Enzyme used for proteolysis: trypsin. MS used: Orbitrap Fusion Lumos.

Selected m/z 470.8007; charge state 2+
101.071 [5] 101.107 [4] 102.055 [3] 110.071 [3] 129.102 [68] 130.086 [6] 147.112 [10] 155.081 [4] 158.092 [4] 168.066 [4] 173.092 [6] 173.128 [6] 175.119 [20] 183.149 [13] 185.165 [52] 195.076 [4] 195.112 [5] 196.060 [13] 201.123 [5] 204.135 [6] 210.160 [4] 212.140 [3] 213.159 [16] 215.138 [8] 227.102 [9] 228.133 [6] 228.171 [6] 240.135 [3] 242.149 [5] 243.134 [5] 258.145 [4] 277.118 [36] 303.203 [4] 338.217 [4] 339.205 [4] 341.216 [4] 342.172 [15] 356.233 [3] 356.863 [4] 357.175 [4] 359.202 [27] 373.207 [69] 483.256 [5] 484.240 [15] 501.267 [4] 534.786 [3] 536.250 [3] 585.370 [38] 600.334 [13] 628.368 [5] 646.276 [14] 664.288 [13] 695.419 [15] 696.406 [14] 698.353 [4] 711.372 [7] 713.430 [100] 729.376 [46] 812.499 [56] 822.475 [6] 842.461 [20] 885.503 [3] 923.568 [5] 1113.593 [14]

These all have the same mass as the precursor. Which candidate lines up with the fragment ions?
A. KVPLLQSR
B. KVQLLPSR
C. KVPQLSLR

Candidate B, KVQLLPSR.

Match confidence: 99%
Marked peaks:
- imm Q, 101.071
- a1, 101.107
- y1-NH3, 158.092
- y1, 175.119
- b2-H2O, 210.160
- y4-NH3(2+), 228.133
- b2, 228.171
- b3-H2O, 338.217
- b3-NH3, 339.205
- int(VQL), 341.216
- y3-NH3, 342.172
- b3, 356.233
- y3, 359.202
- y5, 585.370
- y6-H2O, 695.419
- y6-NH3, 696.406
- y6, 713.430
- y7, 812.499